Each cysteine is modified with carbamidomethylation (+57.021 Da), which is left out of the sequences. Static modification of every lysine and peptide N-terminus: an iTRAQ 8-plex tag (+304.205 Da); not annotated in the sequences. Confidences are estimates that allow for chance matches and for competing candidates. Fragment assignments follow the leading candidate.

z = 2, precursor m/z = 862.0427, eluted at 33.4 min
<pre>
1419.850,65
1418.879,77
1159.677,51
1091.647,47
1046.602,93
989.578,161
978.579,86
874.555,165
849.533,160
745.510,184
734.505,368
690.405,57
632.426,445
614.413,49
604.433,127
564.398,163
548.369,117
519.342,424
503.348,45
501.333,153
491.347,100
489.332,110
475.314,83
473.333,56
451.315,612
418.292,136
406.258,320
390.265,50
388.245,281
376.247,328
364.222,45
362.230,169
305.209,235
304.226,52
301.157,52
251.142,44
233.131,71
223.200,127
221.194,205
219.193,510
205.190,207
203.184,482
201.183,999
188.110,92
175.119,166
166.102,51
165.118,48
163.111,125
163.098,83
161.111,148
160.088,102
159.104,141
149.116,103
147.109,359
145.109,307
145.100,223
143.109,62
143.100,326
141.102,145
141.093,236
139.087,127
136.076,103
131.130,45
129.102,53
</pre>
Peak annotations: y1 = 451.315 | y2 = 564.398 | y4 = 734.505 | y5 = 849.533 | y6 = 978.579 | y7 = 1091.647 | b1 = 406.258 | b2 = 519.342 | b3 = 632.426 | b4 = 745.510 | b5 = 874.555 | b6 = 989.578 | b7 = 1046.602 | b8 = 1159.677 | b2-H2O = 501.333 | b3-H2O = 614.413 | a2 = 491.347 | a3 = 604.433 | whole tag = 305.209
Interpretation: TLLIEN(deam)GILK (0.99)
Formula: C65[13C]14H139N17[15N]2O22; Share of listed intensity explained: 35%; Bonds covered: 9 of 9; Measured neutral mass: 1722.071 Da; Order not shown by the fragments: none

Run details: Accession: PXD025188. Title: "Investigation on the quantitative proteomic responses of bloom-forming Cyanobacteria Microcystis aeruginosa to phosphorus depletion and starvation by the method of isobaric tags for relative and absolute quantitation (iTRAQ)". Organism of origin: Microcystis aeruginosa. Recorded for this sample: strain: FACHB-905; material: cells; medium: BG-11 with varied phosphorus; time: 7 days; mixed conditions: phosphorus 5.4 mg/L (2 replicates), 0.054 mg/L (3 replicates), 0 mg/L (3 replicates); fraction: SCX fraction 5. Digest: trypsin. Instrument: Q Exactive HF; fragmentation: HCD.